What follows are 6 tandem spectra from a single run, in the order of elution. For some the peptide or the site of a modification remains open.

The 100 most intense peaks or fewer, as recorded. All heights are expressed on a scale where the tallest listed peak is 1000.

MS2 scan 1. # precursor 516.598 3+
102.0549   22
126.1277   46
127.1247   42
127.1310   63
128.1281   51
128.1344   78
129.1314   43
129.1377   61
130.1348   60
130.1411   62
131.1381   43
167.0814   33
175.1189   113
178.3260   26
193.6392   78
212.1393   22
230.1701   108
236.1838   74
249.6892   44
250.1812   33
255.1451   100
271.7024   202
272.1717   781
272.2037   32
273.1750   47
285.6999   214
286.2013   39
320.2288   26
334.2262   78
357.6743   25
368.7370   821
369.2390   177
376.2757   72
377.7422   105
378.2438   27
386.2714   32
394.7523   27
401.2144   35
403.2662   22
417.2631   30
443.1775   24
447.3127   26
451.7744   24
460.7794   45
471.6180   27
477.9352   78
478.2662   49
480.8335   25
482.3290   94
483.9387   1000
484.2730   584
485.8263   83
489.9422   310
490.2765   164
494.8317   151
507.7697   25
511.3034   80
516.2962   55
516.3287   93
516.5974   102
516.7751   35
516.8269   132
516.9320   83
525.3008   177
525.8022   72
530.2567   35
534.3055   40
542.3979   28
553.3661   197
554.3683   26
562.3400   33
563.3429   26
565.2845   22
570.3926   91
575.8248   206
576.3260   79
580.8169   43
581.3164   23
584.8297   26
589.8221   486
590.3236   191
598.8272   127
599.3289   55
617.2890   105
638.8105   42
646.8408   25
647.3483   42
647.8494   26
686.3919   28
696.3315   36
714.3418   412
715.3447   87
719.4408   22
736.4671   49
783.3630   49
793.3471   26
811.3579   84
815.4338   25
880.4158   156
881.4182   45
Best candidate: [TMT6plex]-RLAPS[Phospho]PSEEPR
Certainty: 0.99
Lower-ranked matches: nothing close
Fragment assignments:
- y1, 175.1189
- y2, 272.1717
- y3, 401.2144
- y4, 530.2567
- y5, 617.2890
- y6, 714.3418
- y6^2+, 357.6743
- b1, 386.2714
- b1^2+, 193.6392
- b2^2+, 250.1812
- b3, 570.3926
- b3^2+, 285.6999
- b4^2+, 334.2262
- b9^2+, 638.8105
- y2-17, 255.1451
- y6-18, 696.3315
- y7-98, 783.3630
- y8-98, 880.4158
- b2-17, 482.3290
- b3-17, 553.3661
- b5-98, 736.4671
- b5-98^2+, 368.7370
- b6-98^2+, 417.2631
- b7-98^2+, 460.7794
- b8-98^2+, 525.3008
- b8-18^2+, 565.2845
- b9-98^2+, 589.8221
- a3, 542.3979
- precursor-98^3+, 483.9387
- precursor^3+, 516.5974
- int. PSEE, 443.1775
- immonium E, 102.0549
- cleaved tag, 230.1701
- reporter, 126.1277
- reporter, 127.1247
- reporter, 127.1310
- reporter, 128.1281
- reporter, 128.1344
- reporter, 129.1314
- reporter, 129.1377
- reporter, 130.1348
- reporter, 130.1411
- reporter, 131.1381
- y2 13C, 273.1750
- b3^2+ 13C, 286.2013
- b5-98^2+ 13C, 369.2390
- precursor-98^3+ 13C, 484.2730
- precursor^3+ 13C, 516.9320
- b8-98^2+ 13C, 525.8022
- b3-17 13C, 554.3683
- b9-98^2+ 13C, 590.3236
- y6 13C, 715.3447
- y8-98 13C, 881.4182

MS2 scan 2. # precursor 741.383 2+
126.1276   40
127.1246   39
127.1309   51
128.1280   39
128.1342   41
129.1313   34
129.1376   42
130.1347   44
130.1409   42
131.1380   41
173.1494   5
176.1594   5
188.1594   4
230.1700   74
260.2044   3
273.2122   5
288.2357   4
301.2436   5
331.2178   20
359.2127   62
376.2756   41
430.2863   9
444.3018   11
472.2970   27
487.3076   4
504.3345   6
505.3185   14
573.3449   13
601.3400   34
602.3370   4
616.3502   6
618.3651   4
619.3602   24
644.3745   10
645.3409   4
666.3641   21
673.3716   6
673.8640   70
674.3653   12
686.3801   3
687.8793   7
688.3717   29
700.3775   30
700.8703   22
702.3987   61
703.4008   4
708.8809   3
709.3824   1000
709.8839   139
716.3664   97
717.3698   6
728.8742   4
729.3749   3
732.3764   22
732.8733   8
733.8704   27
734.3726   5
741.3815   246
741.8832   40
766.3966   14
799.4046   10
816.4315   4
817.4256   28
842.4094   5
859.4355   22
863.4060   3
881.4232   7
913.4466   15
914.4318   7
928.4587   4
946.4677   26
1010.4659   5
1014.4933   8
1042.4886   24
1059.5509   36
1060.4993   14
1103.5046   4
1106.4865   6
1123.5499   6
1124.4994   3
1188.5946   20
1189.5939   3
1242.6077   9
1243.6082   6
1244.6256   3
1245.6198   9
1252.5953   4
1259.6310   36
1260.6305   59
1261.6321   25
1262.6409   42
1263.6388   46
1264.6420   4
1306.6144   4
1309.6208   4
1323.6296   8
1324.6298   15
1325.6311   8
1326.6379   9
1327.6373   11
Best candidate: [TMT6plex]-ELEDM[Oxidation]NQ[Deamidated]K[TMT6plex]
Certainty: 0.98
Lower-ranked matches: nothing close
Fragment assignments:
- y1, 376.2756
- y2, 505.3185
- y3, 619.3602
- y4, 766.3966
- y5, 881.4232
- y6, 1010.4659
- y7, 1123.5499
- b1, 359.2127
- b2, 472.2970
- b3, 601.3400
- b4, 716.3664
- b5, 863.4060
- b7, 1106.4865
- y2-18, 487.3076
- y4-64, 702.3987
- y5-64, 817.4256
- y6-64, 946.4677
- y7-64, 1059.5509
- b5-64, 799.4046
- b6-64, 913.4466
- b7-64, 1042.4886
- a1, 331.2178
- a2, 444.3018
- a3, 573.3449
- a4, 688.3717
- precursor-64^2+, 709.3824
- precursor-18^2+, 732.3764
- precursor^2+, 741.3815
- cleaved tag, 230.1700
- reporter, 126.1276
- reporter, 127.1246
- reporter, 127.1309
- reporter, 128.1280
- reporter, 128.1342
- reporter, 129.1313
- reporter, 129.1376
- reporter, 130.1347
- reporter, 130.1409
- reporter, 131.1380
- y4-64 13C, 703.4008
- precursor-64^2+ 13C, 709.8839
- b4 13C, 717.3698
- precursor-18^2+ 13C, 732.8733
- precursor^2+ 13C, 741.8832

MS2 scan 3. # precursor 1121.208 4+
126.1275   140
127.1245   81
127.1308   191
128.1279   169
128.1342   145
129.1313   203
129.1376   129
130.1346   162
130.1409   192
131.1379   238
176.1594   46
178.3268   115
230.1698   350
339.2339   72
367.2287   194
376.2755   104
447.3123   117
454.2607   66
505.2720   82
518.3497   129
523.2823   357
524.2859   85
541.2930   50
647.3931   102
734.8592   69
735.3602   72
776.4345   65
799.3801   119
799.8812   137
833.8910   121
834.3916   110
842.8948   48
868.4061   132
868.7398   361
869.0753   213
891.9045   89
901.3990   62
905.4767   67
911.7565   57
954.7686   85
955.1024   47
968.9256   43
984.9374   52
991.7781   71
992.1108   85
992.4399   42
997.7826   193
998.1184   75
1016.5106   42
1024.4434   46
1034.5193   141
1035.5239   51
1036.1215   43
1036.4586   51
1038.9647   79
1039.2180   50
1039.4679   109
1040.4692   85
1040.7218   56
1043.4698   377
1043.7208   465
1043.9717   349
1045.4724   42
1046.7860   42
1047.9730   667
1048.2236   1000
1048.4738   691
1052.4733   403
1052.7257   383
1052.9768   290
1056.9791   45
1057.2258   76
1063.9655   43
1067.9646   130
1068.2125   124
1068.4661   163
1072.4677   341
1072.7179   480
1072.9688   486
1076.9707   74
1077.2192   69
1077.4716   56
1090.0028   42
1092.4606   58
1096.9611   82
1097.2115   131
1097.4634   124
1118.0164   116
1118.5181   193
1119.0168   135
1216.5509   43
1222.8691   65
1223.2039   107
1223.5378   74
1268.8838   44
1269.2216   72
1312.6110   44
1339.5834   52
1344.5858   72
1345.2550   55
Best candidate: [TMT6plex]-HSS[Phospho]PHQS[Phospho]EDEEEPRDGPLGEDS[Phospho]ERYDEEEEAAK[TMT6plex]
Certainty: 0.55
Lower-ranked matches: nothing close
Fragment assignments:
- y1, 376.2755
- y2, 447.3123
- y3, 518.3497
- y4, 647.3931
- y5, 776.4345
- y6, 905.4767
- y7, 1034.5193
- y9, 1312.6110
- y10^2+, 734.8592
- y11^2+, 799.3801
- b1, 367.2287
- b2, 454.2607
- y7-18, 1016.5106
- y12-98^2+, 833.8910
- y18-98^2+, 1118.0164
- b3-98, 523.2823
- a1, 339.2339
- cleaved tag, 230.1698
- reporter, 126.1275
- reporter, 127.1245
- reporter, 127.1308
- reporter, 128.1279
- reporter, 128.1342
- reporter, 129.1313
- reporter, 129.1376
- reporter, 130.1346
- reporter, 130.1409
- reporter, 131.1379
- b3-98 13C, 524.2859
- y10^2+ 13C, 735.3602
- y11^2+ 13C, 799.8812
- y12-98^2+ 13C, 834.3916
- y7 13C, 1035.5239
- y18-98^2+ 13C, 1118.5181
- y18-98^2+ 13C2, 1119.0168

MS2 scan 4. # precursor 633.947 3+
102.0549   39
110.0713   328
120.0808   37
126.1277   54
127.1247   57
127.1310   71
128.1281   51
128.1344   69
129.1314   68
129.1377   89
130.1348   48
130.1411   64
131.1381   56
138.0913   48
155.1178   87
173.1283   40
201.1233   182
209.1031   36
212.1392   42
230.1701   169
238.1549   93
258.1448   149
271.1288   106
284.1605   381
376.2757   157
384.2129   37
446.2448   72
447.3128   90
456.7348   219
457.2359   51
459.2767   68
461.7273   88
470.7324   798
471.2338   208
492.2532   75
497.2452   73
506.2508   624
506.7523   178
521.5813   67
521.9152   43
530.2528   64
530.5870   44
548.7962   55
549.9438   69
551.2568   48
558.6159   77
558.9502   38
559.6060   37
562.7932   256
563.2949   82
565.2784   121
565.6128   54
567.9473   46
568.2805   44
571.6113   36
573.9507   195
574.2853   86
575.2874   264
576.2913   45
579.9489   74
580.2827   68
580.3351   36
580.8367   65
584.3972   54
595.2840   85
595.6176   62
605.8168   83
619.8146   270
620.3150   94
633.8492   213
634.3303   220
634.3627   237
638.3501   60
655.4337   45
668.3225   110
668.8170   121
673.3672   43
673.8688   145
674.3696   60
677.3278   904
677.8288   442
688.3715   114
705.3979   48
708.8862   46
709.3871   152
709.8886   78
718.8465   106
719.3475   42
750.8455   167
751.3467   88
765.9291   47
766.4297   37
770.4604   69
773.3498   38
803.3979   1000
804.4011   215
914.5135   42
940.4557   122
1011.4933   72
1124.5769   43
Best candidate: [TMT6plex]-SEELDHALNDM[Oxidation]TS[Phospho]I
Certainty: 0.55
Lower-ranked matches: [TMT6plex]-SEELDHALNDM[Oxidation]T[Phospho]SI, probability 0.40
Fragment assignments, taking the likeliest candidate:
- b2, 446.2448
- b3, 575.2874
- b4, 688.3715
- b5, 803.3979
- b6, 940.4557
- b6^2+, 470.7324
- b7, 1011.4933
- b7^2+, 506.2508
- b8, 1124.5769
- b8^2+, 562.7932
- b9^2+, 619.8146
- b10^2+, 677.3278
- b11^2+, 750.8455
- y2-98, 201.1233
- b6-18^2+, 461.7273
- b7-18^2+, 497.2452
- b10-18^2+, 668.3225
- b10-17^2+, 668.8170
- int. HA, 209.1031
- immonium E, 102.0549
- immonium H, 110.0713
- cleaved tag, 230.1701
- reporter, 126.1277
- reporter, 127.1247
- reporter, 127.1310
- reporter, 128.1281
- reporter, 128.1344
- reporter, 129.1314
- reporter, 129.1377
- reporter, 130.1348
- reporter, 130.1411
- reporter, 131.1381
- b6^2+ 13C, 471.2338
- b7^2+ 13C, 506.7523
- b8^2+ 13C, 563.2949
- b3 13C, 576.2913
- b9^2+ 13C, 620.3150
- b10^2+ 13C, 677.8288
- b11^2+ 13C, 751.3467
- b5 13C, 804.4011

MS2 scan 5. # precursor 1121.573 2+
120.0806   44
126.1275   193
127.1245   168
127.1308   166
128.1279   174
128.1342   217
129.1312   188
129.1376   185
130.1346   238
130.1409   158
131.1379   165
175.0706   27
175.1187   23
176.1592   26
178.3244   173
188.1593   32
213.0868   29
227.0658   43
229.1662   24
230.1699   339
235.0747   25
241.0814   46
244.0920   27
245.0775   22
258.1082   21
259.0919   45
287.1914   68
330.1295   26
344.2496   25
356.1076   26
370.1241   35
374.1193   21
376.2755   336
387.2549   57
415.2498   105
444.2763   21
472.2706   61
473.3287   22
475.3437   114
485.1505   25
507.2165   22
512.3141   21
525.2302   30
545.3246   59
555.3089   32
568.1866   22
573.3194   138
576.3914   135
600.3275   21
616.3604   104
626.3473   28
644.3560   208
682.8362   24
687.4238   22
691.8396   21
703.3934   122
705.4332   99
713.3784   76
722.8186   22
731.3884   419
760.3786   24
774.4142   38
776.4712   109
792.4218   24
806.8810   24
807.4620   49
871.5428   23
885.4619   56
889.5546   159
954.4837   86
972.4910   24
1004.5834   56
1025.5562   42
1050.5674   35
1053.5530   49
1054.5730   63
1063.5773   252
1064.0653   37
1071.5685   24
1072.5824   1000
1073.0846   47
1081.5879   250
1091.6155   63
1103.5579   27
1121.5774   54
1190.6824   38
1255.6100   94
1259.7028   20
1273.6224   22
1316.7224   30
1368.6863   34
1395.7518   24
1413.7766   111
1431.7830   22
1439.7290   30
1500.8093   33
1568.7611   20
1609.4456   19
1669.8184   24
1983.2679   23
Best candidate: [TMT6plex]-GQGTASPGSVSDLAQ[Deamidated]T[Phospho]VK[TMT6plex]
Certainty: 0.90
Lower-ranked matches: nothing close
Fragment assignments:
- y1, 376.2755
- y2, 475.3437
- y14, 1669.8184
- b1, 287.1914
- b2, 415.2498
- b3, 472.2706
- b4, 573.3194
- b5, 644.3560
- b6, 731.3884
- b8, 885.4619
- b9, 972.4910
- b10, 1071.5685
- b12, 1273.6224
- y4-98, 687.4238
- y6-98, 871.5428
- y10-98, 1259.7028
- y11-98, 1316.7224
- y12-98, 1413.7766
- y13-98, 1500.8093
- b4-18, 555.3089
- b5-18, 626.3473
- b6-18, 713.3784
- b9-18, 954.4837
- b10-18, 1053.5530
- b12-18, 1255.6100
- b13-18, 1368.6863
- b14-18, 1439.7290
- b15-18, 1568.7611
- a2, 387.2549
- a3, 444.2763
- a4, 545.3246
- a5, 616.3604
- a6, 703.3934
- precursor-98^2+, 1072.5824
- precursor^2+, 1121.5774
- cleaved tag, 230.1699
- reporter, 126.1275
- reporter, 127.1245
- reporter, 127.1308
- reporter, 128.1279
- reporter, 128.1342
- reporter, 129.1312
- reporter, 129.1376
- reporter, 130.1346
- reporter, 130.1409
- reporter, 131.1379
- precursor-98^2+ 13C, 1073.0846

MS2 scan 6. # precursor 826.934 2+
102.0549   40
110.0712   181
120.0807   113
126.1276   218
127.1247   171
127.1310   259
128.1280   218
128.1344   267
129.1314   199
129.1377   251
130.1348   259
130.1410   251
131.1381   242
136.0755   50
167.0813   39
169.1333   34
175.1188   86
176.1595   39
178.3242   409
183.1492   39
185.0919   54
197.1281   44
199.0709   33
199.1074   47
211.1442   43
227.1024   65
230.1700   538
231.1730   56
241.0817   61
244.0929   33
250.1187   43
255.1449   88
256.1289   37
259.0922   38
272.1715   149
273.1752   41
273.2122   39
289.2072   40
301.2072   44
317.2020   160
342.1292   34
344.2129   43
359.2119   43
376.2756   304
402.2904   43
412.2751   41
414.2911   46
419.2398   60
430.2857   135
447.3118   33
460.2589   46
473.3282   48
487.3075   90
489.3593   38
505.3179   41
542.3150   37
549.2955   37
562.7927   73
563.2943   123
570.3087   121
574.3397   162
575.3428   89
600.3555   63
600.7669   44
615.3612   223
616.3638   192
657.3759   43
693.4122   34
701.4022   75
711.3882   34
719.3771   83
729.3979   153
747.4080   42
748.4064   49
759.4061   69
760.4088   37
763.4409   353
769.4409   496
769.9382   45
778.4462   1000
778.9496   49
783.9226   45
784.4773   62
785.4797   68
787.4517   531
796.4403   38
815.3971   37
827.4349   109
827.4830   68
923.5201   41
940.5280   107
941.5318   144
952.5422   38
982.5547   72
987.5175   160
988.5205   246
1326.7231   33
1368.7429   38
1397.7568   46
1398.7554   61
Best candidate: [TMT6plex]-SLGSPLSS[Phospho]PVFPR
Certainty: 0.80
Lower-ranked matches: [TMT6plex]-SLGSPLS[Phospho]SPVFPR, probability 0.15
Fragment assignments, taking the likeliest candidate:
- y1, 175.1188
- y2, 272.1715
- y3, 419.2398
- y5, 615.3612
- b1, 317.2020
- b2, 430.2857
- b3, 487.3075
- b4, 574.3397
- b6, 784.4773
- y2-17, 255.1449
- b2-18, 412.2751
- b8-98, 940.5280
- a1, 289.2072
- a2, 402.2904
- immonium F, 120.0807
- cleaved tag, 230.1700
- reporter, 126.1276
- reporter, 127.1247
- reporter, 127.1310
- reporter, 128.1280
- reporter, 128.1344
- reporter, 129.1314
- reporter, 129.1377
- reporter, 130.1348
- reporter, 130.1410
- reporter, 131.1381
- cleaved tag 13C, 231.1730
- y2 13C, 273.1752
- b4 13C, 575.3428

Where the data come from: Sample organism: Mus musculus. Sample details: strain: C57BL/6J; material: quadriceps muscle; extract: TiO2 phosphopeptide enrichment (acetyl-lysine flow-through); sex: male; mixed groups: young, aged, aged + Corylin, pooled reference. For digestion, trypsin was used. The data come from Orbitrap Fusion Lumos.